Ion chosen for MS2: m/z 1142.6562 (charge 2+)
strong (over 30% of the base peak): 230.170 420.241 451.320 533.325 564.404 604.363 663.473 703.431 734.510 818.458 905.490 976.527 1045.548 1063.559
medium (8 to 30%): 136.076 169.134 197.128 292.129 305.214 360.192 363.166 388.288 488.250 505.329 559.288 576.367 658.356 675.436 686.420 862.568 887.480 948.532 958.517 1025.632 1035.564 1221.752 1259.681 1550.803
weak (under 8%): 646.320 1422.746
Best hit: (tmtpro)-DLAVDSASPVYQAVIK(tmtpro) [confident]
PTMs: a TMTpro tag on the N-terminus and a TMTpro tag on K16
Theoretical neutral mass: 2283.2971 Da
Bond coverage: 14 of 15
From protein: LIM domain-binding protein 3 (LDB3, O75112)
Location: 236-251
Stretches of unproven order: P9-V10
Ion assignments:
  451.320 y1
  564.404 y2
  663.473 y3
  734.510 y4
  862.568 y5
  1025.632 y6
  1221.752 y8
  420.241 b1
  533.325 b2
  604.363 b3
  703.431 b4
  818.458 b5
  905.490 b6
  976.527 b7
  1063.559 b8
  1259.681 b10
  1422.746 b11
  1550.803 b12
  887.480 b6-H2O
  958.517 b7-H2O
  1045.548 b8-H2O
  505.329 a2
  576.367 a3
  675.436 a4
  948.532 a7
  1035.564 a8
  169.134 int PV-CO
  197.128 int PV
  292.129 int YQ
  360.192 int PVY
  363.166 int YQA
  488.250 int PVYQ
  559.288 int PVYQA
  658.356 int PVYQAV
  136.076 imm. Y
  305.214 tag ion

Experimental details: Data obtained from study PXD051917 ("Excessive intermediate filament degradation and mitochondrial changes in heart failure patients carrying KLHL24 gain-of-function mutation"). In terms of species, the sample is from Homo sapiens. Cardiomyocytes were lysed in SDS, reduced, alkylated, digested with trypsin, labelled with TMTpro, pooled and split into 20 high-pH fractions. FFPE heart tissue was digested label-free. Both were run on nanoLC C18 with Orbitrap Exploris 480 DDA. The proteins were cleaved with trypsin. The mass spectrometer used was Orbitrap Exploris 480, with HCD as the fragmentation method.